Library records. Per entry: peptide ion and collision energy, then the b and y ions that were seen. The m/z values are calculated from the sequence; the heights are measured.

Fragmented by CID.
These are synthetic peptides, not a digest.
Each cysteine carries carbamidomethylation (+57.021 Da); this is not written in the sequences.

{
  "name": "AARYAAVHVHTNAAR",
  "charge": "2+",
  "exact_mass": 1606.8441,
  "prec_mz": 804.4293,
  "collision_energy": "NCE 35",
  "peaks": [[246.156, 2, "y2"], [299.183, 18, "b3"], [317.193, 2, "y3"], [384.709, 1, "y7++"], [420.727, 6, "b8++"], [431.236, 9, "y4"], [453.239, 8, "y8++"], [462.246, 7, "b4"], [470.262, 6, "b9++"], [502.773, 2, "y9++"], [532.284, 21, "y5"], [533.283, 12, "b5"], [538.791, 17, "b10++"], [573.810, 5, "y11++"], [589.315, 5, "b11++"], [604.320, 23, "b6"], [646.336, 30, "b12++"], [655.342, 16, "y12++"], [669.343, 73, "y6"], [681.855, 47, "b13++"], [703.389, 48, "b7"], [717.373, 49, "b14++"], [733.392, 23, "y13++"], [768.411, 59, "y7"], [840.448, 39, "b8"], [905.470, 100, "y8"], [939.516, 76, "b9"], [1004.538, 40, "y9"], [1075.576, 37, "y10"], [1076.575, 45, "b10"], [1146.613, 35, "y11"], [1177.623, 4, "b11"], [1291.665, 12, "b12"], [1309.676, 71, "y12"], [1362.703, 5, "b13"], [1433.740, 49, "b14"]]
}

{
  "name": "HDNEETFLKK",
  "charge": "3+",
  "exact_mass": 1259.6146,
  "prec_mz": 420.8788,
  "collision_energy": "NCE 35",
  "peaks": [[147.113, 9, "y1"], [248.593, 9, "b4++"], [253.093, 11, "b2"], [268.184, 22, "y4++"], [275.208, 9, "y2"], [313.114, 3, "b5++"], [318.708, 85, "y5++"], [363.638, 23, "b6++"], [367.136, 14, "b3"], [383.229, 32, "y6++"], [388.292, 57, "y3"], [437.172, 2, "b7++"], [447.750, 2, "y7++"], [493.714, 4, "b8++"], [496.179, 100, "b4"], [504.772, 15, "y8++"], [535.360, 71, "y4"], [557.762, 12, "b9++"], [562.285, 36, "y9++"], [625.221, 75, "b5"], [636.408, 69, "y5"], [726.269, 19, "b6"], [765.451, 5, "y6"], [873.337, 5, "b7"], [986.421, 11, "b8"]]
}

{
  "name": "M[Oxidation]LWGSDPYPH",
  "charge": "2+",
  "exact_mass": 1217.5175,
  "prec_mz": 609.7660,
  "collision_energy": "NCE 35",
  "peaks": [[253.130, 18, "y2"], [261.127, 19, "b2"], [314.640, 4, "y5++"], [358.156, 6, "y6++"], [416.193, 9, "y3"], [447.206, 68, "b3"], [479.706, 25, "y8++"], [504.228, 18, "b4"], [513.246, 57, "y4"], [591.260, 100, "b5"], [628.273, 42, "y5"], [706.286, 47, "b6"], [715.305, 12, "y6"], [772.326, 42, "y7"], [803.339, 2, "b7"], [958.405, 56, "y8"], [966.403, 8, "b8"], [1071.489, 3, "y9"]]
}

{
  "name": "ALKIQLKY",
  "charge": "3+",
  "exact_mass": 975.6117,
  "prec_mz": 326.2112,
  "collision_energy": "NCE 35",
  "peaks": [[157.115, 17, "b3++"], [182.081, 3, "y1"], [185.128, 7, "b2"], [396.753, 100, "y6++"], [398.276, 4, "b7++"], [423.260, 4, "y3"], [453.295, 42, "y7++"]]
}

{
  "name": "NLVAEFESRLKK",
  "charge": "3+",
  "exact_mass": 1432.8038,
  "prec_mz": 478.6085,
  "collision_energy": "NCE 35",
  "peaks": [[228.134, 8, "b2"], [327.203, 7, "b3"], [454.272, 2, "y7++"], [518.793, 2, "y8++"], [554.311, 24, "y9++"], [603.846, 100, "y10++"], [660.388, 2, "y11++"]]
}

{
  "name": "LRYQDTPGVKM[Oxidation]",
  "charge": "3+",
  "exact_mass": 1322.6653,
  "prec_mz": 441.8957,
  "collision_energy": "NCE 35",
  "peaks": [[166.053, 3, "y1"], [274.149, 62, "y5++"], [294.148, 2, "y2"], [324.673, 3, "y6++"], [338.674, 3, "b5++"], [382.186, 2, "y7++"], [389.198, 100, "b6++"], [393.217, 1, "y3"], [433.256, 2, "b3"], [450.238, 6, "y4"], [547.291, 61, "y5"], [561.314, 1, "b4"], [579.817, 2, "b10++"], [648.339, 1, "y6"], [676.341, 3, "b5"], [777.389, 21, "b6"]]
}

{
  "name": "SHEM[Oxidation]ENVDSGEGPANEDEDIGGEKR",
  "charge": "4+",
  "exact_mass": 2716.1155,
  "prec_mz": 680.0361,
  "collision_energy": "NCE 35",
  "peaks": [[372.634, 3, "b6++"], [422.169, 14, "b7++"], [477.223, 13, "y13+++"], [479.682, 10, "b8++"], [496.230, 15, "y14+++"], [501.176, 2, "b4"], [523.198, 12, "b9++"], [539.245, 2, "y15+++"], [546.299, 1, "y5"], [551.709, 6, "b10++"], [558.252, 8, "y16+++"], [574.265, 2, "y10++"], [587.263, 13, "y17+++"], [616.230, 24, "b11++"], [625.605, 10, "y18+++"], [630.219, 3, "b5"], [631.286, 4, "y11++"], [644.741, 24, "b12++"], [659.383, 4, "y6"], [666.805, 3, "y12++"], [715.331, 57, "y13++"], [728.786, 1, "b14++"], [744.262, 100, "b6"], [808.363, 24, "y15++"], [836.874, 25, "y16++"], [843.330, 14, "b7"], [880.390, 27, "y17++"], [937.904, 32, "y18++"], [958.357, 8, "b8"], [1045.389, 2, "b9"], [1102.411, 1, "b10"], [1231.453, 1, "b11"], [1288.475, 1, "b12"]]
}

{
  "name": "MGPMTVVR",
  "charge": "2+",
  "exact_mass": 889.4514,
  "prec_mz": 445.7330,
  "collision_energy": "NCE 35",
  "peaks": [[175.119, 2, "y1"], [189.069, 3, "b2"], [274.187, 2, "y2"], [286.122, 2, "b3"], [351.702, 100, "y6++"], [373.256, 5, "y3"], [380.213, 7, "y7++"], [417.162, 4, "b4"], [474.303, 10, "y4"], [518.210, 2, "b5"], [605.344, 3, "y5"], [702.397, 9, "y6"], [716.347, 2, "b7"], [759.418, 17, "y7"]]
}

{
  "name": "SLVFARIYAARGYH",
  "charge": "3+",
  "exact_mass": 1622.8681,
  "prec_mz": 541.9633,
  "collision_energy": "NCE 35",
  "peaks": [[156.077, 1, "y1"], [201.123, 9, "b2"], [300.192, 3, "b3"], [337.703, 1, "b6++"], [419.204, 2, "y7++"], [475.777, 34, "b8++"], [511.295, 2, "b9++"], [532.263, 3, "y4"], [553.796, 2, "y9++"], [589.315, 10, "y10++"], [603.300, 2, "y5"], [624.864, 3, "b11++"], [653.375, 3, "b12++"], [662.849, 100, "y11++"], [674.398, 6, "b6"], [712.383, 92, "y12++"], [734.907, 37, "b13++"], [768.925, 2, "y13++"], [787.482, 2, "b7"], [837.400, 2, "y7"]]
}